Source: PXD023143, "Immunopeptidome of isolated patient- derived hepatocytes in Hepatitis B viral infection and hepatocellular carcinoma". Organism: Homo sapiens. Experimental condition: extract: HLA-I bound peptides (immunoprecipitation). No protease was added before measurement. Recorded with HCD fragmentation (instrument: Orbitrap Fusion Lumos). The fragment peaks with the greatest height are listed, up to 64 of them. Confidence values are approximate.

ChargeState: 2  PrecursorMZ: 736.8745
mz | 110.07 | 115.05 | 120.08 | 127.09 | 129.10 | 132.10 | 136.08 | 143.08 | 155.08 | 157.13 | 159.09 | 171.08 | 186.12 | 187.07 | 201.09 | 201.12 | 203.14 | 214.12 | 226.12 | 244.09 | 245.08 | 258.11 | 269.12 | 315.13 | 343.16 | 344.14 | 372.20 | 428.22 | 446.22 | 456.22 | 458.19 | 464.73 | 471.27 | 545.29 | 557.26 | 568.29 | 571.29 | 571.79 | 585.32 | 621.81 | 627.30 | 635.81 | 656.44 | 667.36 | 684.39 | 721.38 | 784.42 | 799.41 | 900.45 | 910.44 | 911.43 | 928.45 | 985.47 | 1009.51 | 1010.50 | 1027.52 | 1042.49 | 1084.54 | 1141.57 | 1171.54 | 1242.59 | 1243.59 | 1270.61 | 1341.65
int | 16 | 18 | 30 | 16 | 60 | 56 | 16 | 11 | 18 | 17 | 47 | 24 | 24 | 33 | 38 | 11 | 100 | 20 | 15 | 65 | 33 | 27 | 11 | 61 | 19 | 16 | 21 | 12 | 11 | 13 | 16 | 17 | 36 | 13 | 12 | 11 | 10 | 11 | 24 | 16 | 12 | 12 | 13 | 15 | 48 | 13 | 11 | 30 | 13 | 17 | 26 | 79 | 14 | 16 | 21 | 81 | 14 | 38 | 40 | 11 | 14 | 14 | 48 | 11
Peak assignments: 115.05 is int GG, 132.10 is y1, 159.09 is immonium W, 186.12 is int GK, 187.07 is int GE, 201.09 is int EA, 203.14 is y2, 214.12 is int VN, 244.09 is int GGE, 245.08 is int DE, 258.11 is int GEA, 315.13 is int GGEA, 343.16 is int EVGG, 344.14 is int VDE, 372.20 is b3, 428.22 is y5-H2O, 446.22 is y5, 456.22 is b8-NH3^2, 458.19 is int NVDE, 464.73 is b8^2, 471.27 is b4, 545.29 is y6, 568.29 is b5-NH3, 571.29 is b11^2, 571.79 is b11^2+i, 585.32 is b5, 627.30 is b12-NH3^2, 635.81 is b12^2, 667.36 is b6-NH3, 684.39 is b6, 799.41 is b7, 900.45 is a8, 910.44 is b8-H2O, 911.43 is b8-NH3, 928.45 is b8, 1009.51 is b9-H2O, 1010.50 is b9-NH3, 1027.52 is b9, 1084.54 is b10, 1141.57 is b11, 1270.61 is b12, 1341.65 is b13
Proposed sequence: WGKVNVDEVGGEAL - high
Molecular formula: C65H101N17O22
Explained intensity: 77%
Cleavages seen: 11 of 13
Source protein: Hemoglobin subunit beta (HBB, P68871)
Position in protein: 16-29
Taxon: Homo sapiens
Precursor neutral mass: 1471.734 Da
Order taken from the database: W1-K3